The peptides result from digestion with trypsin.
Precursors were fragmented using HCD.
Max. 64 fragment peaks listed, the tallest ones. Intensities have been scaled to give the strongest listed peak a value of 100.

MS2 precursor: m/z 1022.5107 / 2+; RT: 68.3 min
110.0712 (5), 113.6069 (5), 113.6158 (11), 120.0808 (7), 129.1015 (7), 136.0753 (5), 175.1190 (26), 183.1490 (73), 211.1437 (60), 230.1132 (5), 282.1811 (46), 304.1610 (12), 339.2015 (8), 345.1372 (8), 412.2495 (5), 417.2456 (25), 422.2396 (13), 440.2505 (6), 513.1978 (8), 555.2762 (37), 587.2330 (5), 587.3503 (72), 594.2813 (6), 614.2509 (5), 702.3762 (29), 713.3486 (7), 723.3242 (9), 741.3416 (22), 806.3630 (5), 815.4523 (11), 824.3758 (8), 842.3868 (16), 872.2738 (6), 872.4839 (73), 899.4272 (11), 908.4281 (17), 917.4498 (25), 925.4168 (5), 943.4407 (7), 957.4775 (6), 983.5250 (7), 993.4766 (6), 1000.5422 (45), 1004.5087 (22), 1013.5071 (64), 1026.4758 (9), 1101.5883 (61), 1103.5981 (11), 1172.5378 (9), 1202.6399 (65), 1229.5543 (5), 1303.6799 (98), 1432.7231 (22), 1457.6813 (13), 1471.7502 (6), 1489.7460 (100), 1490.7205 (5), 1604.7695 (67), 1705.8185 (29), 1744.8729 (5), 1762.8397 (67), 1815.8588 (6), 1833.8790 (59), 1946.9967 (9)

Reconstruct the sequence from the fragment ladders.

With a charge of 2+, the precursor at m/z 1022.5107 amounts to 2043.007 Da as a neutral molecule.

From a start of water plus a proton (19.018), the y ions read from the C-terminal end:
y1 175.1190: +156.1012 = R
y2 304.1610: +129.0420 = E
y3 417.2456: +113.0846 = L/I
y5 587.3503: +170.1047 = a mass that would fit A + V, or G + L/I
y6 702.3762: +115.0259 = D
y7 815.4523: +113.0761 = L/I
y8 872.4839: +57.0316 = G
y9 1000.5422: +128.0583 = Q
y10 1101.5883: +101.0461 = T
y11 1202.6399: +101.0516 = T
y12 1303.6799: +101.0400 = T
y13 1432.7231: +129.0432 = E
y14 1489.7460: +57.0229 = G
y15 1604.7695: +115.0235 = D
y16 1705.8185: +101.0490 = T
y17 1762.8397: +57.0212 = G
y18 1833.8790: +71.0393 = A
Step from the last y ion to MH+: 210.14 = a mass that would fit L/I + P

Reading the b ions from the N-terminus, with a proton (1.007) as the start:
b2 211.1437: +210.1364 = a mass that would fit L/I + P
b3 282.1811: +71.0374 = A
b4 339.2015: +57.0204 = G
b5 440.2505: +101.0490 = T
b6 555.2762: +115.0257 = D
b ion 741.3416: +186.0654 = a mass that would fit W, or A + D, or E + G
b ion 842.3868: +101.0452 = T
b ion 943.4407: +101.0539 = T
b ion 1172.5378: +229.0971 = a mass that would fit Q + T
b ion 1229.5543: +57.0165 = G
b ion 1457.6813: +228.1270 = a mass that would fit D + L/I, or E + V

These singly charged ions give only part of the sequence: <210.1364>AGTDGETTTQGLD<170.1047>LER. Read L as L or I.

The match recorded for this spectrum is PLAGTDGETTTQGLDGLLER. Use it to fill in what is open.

Gap 210.1364 -> PL (210.137)
Gap 170.1047 -> GL (170.106)
Peptide mass: 2043.012 Da (calculated).

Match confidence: 0.99
Peak labels:
y_1+: 175.1190
a_2+: 183.1490
b_2+: 211.1437
int TQ: 230.1132
b_3+: 282.1811
y_2+: 304.1610
b_4+: 339.2015
int AGTD: 345.1372
y_3+: 417.2456
b_5-H2O+: 422.2396
b_5+: 440.2505
b_6+: 555.2762
y_5+: 587.3503
b_7-H2O+: 594.2813
y_6+: 702.3762
a_8+: 713.3486
b_8-H2O+: 723.3242
b_8+: 741.3416
y_7+: 815.4523
b_9-H2O+: 824.3758
b_9+: 842.3868
y_8+: 872.4839
y_18-H2O++: 908.4281
y_18++: 917.4498
b_10-H2O+: 925.4168
b_10+: 943.4407
y_9-NH3+: 983.5250
y_9+: 1000.5422
p-H2O++: 1013.5071
b_11-H2O+: 1026.4758
y_10+: 1101.5883
b_12+: 1172.5378
y_11+: 1202.6399
b_13+: 1229.5543
y_12+: 1303.6799
y_13+: 1432.7231
b_15+: 1457.6813
y_14-H2O+: 1471.7502
y_14+: 1489.7460
y_15+: 1604.7695
y_16+: 1705.8185
y_17+: 1762.8397
y_18-H2O+: 1815.8588
y_18+: 1833.8790